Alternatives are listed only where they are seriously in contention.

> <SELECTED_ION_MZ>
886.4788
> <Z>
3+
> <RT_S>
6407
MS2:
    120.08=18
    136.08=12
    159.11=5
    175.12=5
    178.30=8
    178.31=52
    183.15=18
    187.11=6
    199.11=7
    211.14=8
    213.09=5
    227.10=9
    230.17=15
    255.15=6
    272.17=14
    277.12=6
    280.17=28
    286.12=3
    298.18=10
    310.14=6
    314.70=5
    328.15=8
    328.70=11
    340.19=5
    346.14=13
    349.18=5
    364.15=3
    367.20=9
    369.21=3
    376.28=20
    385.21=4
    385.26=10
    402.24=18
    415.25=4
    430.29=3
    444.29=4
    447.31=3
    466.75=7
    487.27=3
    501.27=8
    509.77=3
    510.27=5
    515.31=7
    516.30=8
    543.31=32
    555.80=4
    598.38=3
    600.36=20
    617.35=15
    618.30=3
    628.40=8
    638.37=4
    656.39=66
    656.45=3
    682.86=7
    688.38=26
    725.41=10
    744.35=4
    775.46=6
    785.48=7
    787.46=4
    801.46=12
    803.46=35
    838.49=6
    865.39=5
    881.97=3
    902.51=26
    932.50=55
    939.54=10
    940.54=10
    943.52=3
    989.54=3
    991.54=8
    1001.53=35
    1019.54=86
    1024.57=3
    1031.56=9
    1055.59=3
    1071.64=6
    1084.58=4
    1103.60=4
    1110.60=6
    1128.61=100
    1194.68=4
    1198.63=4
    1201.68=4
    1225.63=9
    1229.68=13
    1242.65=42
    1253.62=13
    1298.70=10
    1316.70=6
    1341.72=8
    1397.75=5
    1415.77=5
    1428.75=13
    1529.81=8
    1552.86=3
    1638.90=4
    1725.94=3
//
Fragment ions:
175.12	y1
272.17	y2
385.26	y3
516.30	y4
617.35	y5
688.38	y6
801.46	y7
902.51	y8
1031.56	y9
1128.61	y10
1242.65	y11
1341.72	y12
1428.75	y13
1638.90	y15
1001.53	y18^2
415.25	b2
543.31	b3
656.39	b4
803.46	b5
932.50	b6
1019.54	b7
1229.68	b9
1316.70	b10
1415.77	b11
1529.81	b12
255.15	y2-17
1110.60	y10-18
555.80	y10-18^2
1225.63	y11-17
1298.70	b10-18
1397.75	b11-18
515.31	a3
628.40	a4
775.46	a5
991.54	a7
1201.68	a9
159.11	int SV-28
183.15	int PI-28
187.11	int SV
199.11	int PE-28
211.14	int PI
227.10	int PE
277.12	int FE
280.17	int SPI-18
298.18	int SPI
310.14	int PET-18
328.15	int PET
346.14	int FES-18
364.15	int FES
385.21	int SPIS
120.08	F immonium
230.17	tag ion
Peptide: (tmt)-GQQIFESPISVNPETIATMLPR
Chance of being right: 0.99
Modifications: a TMT 6/10/11-plex tag on the N-terminus | Chemical formula: C115[13C]4H194N29[15N]O36S | Theoretical neutral mass: 2656.4097 Da | Mass error: +1.8 ppm | Explained intensity: 72% | Stretches of unproven order: G1-Q2, P8-I9

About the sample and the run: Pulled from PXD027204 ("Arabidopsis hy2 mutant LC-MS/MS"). Sample from Arabidopsis thaliana. Conditions of this sample: strain: Col-4; material: seedlings; genotype: wild type; medium: half-strength Murashige and Skoog, 1% sucrose, agar; fraction: 5. Cleavage enzyme: trypsin. Precursors were fragmented using HCD; instrument: Orbitrap Fusion Lumos.